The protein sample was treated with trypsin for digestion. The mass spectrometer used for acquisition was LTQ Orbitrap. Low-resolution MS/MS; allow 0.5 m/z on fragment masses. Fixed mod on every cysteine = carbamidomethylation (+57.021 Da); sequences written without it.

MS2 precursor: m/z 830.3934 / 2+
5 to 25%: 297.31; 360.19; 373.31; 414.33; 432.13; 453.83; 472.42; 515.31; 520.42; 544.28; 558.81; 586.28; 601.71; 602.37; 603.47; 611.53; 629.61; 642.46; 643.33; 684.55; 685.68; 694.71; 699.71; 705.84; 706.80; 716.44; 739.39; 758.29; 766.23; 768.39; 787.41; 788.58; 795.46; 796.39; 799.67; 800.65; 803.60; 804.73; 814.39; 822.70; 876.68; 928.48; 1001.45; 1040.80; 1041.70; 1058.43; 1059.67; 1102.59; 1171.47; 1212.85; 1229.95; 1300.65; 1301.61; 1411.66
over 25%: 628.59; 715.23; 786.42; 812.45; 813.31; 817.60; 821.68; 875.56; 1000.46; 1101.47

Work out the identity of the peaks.
y3 at 414.33; y4 at 515.31; y5 at 602.37; y6 at 715.23; y8²⁺ at 472.42; y9 at 1000.46; y10 at 1101.47; y12 at 1300.65; b3 at 360.19; b10 at 1058.43; y13-NH3 at 1411.66; y13-H2O²⁺ at 705.84; b8-H2O at 812.45; b9-NH3 at 928.48; b8-NH3 or y7-NH3 at 813.31; p-H2O²⁺ at 821.68; y5 iso1 at 603.47; y9 iso1 at 1001.45; y10 iso1 at 1102.59; y12 iso1 at 1301.61

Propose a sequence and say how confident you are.
CAQAQTGIDLSTCTK[Label:13C(6)], 99%